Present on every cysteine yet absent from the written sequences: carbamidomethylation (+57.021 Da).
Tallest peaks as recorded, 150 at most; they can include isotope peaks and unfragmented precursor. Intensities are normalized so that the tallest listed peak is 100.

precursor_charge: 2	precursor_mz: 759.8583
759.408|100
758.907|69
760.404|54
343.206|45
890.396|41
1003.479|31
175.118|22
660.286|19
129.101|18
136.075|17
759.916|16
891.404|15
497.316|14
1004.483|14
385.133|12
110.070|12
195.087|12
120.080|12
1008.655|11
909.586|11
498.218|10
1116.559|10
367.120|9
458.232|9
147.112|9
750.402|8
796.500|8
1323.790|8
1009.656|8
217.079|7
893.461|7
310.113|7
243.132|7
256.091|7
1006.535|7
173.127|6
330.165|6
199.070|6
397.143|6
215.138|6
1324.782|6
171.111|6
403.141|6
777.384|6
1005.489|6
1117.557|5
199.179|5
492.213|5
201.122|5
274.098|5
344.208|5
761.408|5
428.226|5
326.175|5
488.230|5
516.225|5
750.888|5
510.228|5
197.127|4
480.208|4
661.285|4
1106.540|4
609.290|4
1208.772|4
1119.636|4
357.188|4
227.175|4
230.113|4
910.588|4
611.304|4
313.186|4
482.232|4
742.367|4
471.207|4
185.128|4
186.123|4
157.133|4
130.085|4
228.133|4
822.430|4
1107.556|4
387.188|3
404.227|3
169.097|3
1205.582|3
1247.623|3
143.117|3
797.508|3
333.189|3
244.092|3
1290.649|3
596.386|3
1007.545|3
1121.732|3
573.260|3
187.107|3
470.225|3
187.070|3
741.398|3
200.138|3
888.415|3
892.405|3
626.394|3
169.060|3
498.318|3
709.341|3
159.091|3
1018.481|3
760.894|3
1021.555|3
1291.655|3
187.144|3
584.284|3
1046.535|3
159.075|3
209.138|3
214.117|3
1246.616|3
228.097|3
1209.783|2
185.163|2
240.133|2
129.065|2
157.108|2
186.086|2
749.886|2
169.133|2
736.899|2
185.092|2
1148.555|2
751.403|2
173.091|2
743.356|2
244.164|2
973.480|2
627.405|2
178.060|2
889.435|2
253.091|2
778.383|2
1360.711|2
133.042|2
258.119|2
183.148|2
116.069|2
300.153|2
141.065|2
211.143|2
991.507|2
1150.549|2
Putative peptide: EGSELLMVSDDPAR
Assignment confidence: very high
Competing matches: -
Modifications: none; Chemical formula: C62H103N17O25S; Monoisotopic mass: 1517.7032 Da; Error: -0.7 ppm; Matched intensity: 29%; Backbone bonds with an ion: 10 of 13; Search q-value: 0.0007; Precursor neutral mass: 1517.702 Da; Order taken from the database: E1-G2, M7-V8, P12-A13
Marked peaks: y(1)-H2O at 157.11, a(2) at 159.08, b(2)-H2O at 169.06, y(1) at 175.12, b(2) at 187.07, b(3)-H2O at 256.09, b(3) at 274.10, y(3)-NH3 at 326.18, internal SEL at 330.17, y(3) at 343.21, y(3) iso1 at 344.21, b(4)-H2O at 385.13, b(4) at 403.14, y(4) at 458.23, a(5) at 488.23, b(5)-H2O at 498.22, b(5) at 516.23, y(5) at 573.26, b(6)-H2O at 611.30, y(6) at 660.29, y(6) iso1 at 661.29, y(8) at 890.40, y(8) iso1 at 891.40, y(8) iso2 at 892.41, y(9) at 1003.48, y(9) iso1 at 1004.48, y(9) iso2 at 1005.49, y(10) at 1116.56, y(10) iso1 at 1117.56

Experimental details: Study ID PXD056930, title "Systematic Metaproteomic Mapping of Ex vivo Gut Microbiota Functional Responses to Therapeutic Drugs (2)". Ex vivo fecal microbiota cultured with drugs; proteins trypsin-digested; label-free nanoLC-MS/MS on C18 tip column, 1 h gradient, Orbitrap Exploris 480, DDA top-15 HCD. Sample conditions: organism: human gut metagenome; material: feces (ex vivo cultured gut microbiota). Proteolytic enzyme: trypsin. The instrument was Orbitrap Exploris 480, and the fragmentation method was HCD.